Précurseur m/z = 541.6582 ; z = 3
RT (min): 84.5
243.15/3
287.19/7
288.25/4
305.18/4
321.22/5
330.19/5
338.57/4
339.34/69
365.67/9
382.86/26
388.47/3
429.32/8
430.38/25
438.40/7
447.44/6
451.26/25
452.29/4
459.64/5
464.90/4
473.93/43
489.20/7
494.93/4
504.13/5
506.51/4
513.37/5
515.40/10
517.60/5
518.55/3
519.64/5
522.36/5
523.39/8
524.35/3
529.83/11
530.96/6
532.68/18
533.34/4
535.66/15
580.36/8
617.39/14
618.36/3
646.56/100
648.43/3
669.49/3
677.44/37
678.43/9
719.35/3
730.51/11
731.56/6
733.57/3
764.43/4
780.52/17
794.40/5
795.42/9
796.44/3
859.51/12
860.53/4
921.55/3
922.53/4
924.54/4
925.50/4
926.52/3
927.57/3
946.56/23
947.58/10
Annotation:
451.26: y1
580.36: y2
677.44: y3
339.34: y3^2
764.43: y4
382.86: y4^2
447.44: y5^2
617.39: b3
730.51: b4
365.67: b4^2
859.51: b5
430.38: b5^2
946.56: b6
473.93: b6^2
522.36: b7^2
535.66: p-H2O^3
452.29: y1 isotope
618.36: b3 isotope
678.43: y3 isotope
731.56: b4 isotope
860.53: b5 isotope
947.58: b6 isotope
Likeliest peptide: (+304.21)-QAILESPEK(+304.21)
Certainty: 99%
Modifications: a TMTpro tag on the N-terminus and a TMTpro tag on K9
Molecular formula: C60[13C]14H125N13[15N]4O22
Calculated mass: 1621.9536 Da
Precursor mass error: -0.5 ppm
Intensity explained: 53%

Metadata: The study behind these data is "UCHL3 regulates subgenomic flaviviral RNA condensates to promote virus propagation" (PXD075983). Taxonomy: Homo sapiens. The sample: strain: HEK293; material: streptavidin pulldown of cell lysate; extract: biotinylated proteins (BASU proximity labelling, streptavidin enrichment); mixed conditions: ZIKV sfRNA-BoxB or control RNA motif, Zika virus or mock infection. The proteins underwent trypsin digestion. Instrument = Q Exactive HF; fragmentation = CID. Fragment tolerance: 0.5 m/z.